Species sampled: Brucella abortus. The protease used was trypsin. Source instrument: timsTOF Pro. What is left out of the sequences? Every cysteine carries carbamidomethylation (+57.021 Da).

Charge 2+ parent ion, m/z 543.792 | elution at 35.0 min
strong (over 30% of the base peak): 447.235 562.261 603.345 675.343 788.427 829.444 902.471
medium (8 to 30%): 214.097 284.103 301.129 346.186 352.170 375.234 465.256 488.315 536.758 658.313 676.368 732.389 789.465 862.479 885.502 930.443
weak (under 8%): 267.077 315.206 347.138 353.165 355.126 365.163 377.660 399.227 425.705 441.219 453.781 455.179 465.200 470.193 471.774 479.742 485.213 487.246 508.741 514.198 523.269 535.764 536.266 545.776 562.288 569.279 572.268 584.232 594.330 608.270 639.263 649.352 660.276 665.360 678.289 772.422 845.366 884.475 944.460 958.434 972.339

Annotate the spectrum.
  375.234 y3 +LSR
  488.315 y4 +I
  603.345 y5 +D
  732.389 y6 +E
  829.444 y7 +P
  471.774 y8²⁺ +L

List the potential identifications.
SGLPEDILSR (prob. 0.99)
Another precursor seems to contribute: WNILDTGNR, charge 2, m/z 544.78; its peaks: b2 301.129, y3 346.186, y5 562.261, y6 675.343, y7 788.427, y8 902.471